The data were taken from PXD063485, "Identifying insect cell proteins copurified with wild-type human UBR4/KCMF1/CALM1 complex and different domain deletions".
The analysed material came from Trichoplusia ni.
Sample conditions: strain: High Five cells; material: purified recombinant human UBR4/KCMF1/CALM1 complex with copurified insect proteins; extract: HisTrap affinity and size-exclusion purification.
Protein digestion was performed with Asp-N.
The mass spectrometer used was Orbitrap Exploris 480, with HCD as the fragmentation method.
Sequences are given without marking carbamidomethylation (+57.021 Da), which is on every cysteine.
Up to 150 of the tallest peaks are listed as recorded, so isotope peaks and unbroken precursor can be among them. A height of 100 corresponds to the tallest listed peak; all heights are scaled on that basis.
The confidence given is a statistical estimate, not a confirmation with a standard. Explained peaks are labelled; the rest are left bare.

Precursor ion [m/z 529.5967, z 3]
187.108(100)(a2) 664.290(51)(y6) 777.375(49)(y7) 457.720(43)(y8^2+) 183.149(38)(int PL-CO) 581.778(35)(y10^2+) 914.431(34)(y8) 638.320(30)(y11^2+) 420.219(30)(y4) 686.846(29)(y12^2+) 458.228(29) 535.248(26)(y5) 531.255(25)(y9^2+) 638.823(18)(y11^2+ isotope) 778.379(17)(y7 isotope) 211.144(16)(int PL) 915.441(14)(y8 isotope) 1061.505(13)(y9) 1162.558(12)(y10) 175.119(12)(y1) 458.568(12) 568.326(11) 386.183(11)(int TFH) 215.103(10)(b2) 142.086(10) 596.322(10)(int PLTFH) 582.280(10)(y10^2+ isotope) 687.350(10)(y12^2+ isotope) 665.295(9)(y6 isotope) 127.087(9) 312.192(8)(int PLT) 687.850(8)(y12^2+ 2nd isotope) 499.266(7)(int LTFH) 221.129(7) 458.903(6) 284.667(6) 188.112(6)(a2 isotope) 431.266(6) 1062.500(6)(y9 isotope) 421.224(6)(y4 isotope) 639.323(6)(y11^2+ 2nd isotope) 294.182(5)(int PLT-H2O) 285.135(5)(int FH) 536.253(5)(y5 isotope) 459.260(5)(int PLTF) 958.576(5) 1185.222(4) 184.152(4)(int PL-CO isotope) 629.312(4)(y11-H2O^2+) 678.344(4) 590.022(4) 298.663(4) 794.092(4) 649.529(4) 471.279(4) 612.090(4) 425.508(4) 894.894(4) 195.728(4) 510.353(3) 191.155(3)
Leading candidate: DVPLTFHLEDSSAR
Confidence: 0.99
Competing matches: none
Mods: none
Elemental formula: C69H107N19O24
Calculated mass: 1585.7736 Da
Share of listed intensity explained: 83%
Bonds covered: 10 of 13
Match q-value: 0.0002
Species: Trichoplusia ni
Precursor neutral mass: 1585.768 Da
Order taken from the database: D1-V2, S11-A13